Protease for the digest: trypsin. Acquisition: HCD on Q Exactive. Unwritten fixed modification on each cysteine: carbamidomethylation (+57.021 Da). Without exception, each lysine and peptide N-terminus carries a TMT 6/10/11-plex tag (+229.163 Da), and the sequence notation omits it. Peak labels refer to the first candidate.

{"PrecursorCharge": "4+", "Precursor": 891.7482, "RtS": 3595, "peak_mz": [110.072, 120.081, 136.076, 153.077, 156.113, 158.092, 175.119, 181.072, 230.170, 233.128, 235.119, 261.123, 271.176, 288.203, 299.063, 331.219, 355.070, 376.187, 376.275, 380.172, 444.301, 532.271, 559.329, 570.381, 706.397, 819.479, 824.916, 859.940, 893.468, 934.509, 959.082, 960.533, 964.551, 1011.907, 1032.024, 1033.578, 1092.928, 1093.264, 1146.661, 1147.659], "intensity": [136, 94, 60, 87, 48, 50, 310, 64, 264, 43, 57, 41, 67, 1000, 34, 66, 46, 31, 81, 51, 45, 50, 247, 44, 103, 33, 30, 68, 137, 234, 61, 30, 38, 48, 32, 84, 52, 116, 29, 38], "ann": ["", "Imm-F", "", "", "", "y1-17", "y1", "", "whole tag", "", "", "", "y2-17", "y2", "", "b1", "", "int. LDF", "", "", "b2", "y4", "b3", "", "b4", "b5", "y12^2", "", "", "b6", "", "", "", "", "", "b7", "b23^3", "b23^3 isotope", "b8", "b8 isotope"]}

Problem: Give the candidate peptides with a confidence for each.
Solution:
  TLDFIDVLLLAKDEEGKELSDEDIR - near certain, 99%